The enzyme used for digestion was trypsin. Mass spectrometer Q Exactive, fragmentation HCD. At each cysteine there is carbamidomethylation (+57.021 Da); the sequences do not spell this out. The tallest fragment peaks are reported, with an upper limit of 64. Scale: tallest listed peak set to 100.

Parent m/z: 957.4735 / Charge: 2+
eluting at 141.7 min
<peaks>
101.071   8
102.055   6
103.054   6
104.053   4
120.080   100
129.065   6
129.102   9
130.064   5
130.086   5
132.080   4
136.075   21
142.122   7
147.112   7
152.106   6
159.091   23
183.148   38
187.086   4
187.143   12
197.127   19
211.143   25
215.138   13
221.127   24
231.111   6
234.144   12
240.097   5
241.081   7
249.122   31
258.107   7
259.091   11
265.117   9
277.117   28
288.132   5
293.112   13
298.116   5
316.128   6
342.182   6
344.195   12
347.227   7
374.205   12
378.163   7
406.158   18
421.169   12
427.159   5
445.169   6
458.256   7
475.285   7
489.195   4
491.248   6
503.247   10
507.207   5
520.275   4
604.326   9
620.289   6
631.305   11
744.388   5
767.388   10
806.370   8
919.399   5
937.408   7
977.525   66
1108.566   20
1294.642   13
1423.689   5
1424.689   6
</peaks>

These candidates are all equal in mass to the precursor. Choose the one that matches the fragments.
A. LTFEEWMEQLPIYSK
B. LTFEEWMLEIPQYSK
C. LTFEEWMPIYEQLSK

Selected: C, LTFEEWMPIYEQLSK. Matched b and y ions: 11 for A, 11 for B and 15 for C.

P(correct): 99%
Interpreted peaks: 101.071 imm. Q, 102.055 imm. E, 104.053 imm. M, 120.080 imm. F, 129.102 y1-H2O, 130.086 y1-NH3, 136.075 imm. Y, 147.112 y1, 159.091 imm. W, 183.148 PI-CO internal, 187.143 a2, 197.127 b2-H2O, 211.143 PI internal, 215.138 b2, 221.127 TF-CO internal, 231.111 TF-H2O internal, 234.144 y2, 240.097 EQ-H2O internal, 241.081 EE-H2O internal, 249.122 TF internal, 258.107 EQ internal, 259.091 EE internal, 265.117 YE-CO internal, 277.117 FE internal, 288.132 EW-CO internal, 293.112 YE internal, 298.116 EW-H2O internal, 316.128 EW internal, 342.182 MPI internal, 344.195 b3-H2O, 347.227 y3, 374.205 PIY internal, 378.163 TFE internal, 406.158 FEE internal, 421.169 YEQ internal, 427.159 EEW-H2O internal, 445.169 EEW internal, 458.256 y4-NH3, 475.285 y4, 491.248 b4, 503.247 PIYE internal, 507.207 TFEE internal, 604.326 y5, 620.289 b5, 631.305 PIYEQ internal, 744.388 PIYEQL internal, 767.388 y6, 806.370 b6, 919.399 b7-H2O, 937.408 b7, 977.525 y8, 1108.566 y9, 1294.642 y10, 1423.689 y11, 1424.689 y11 isotope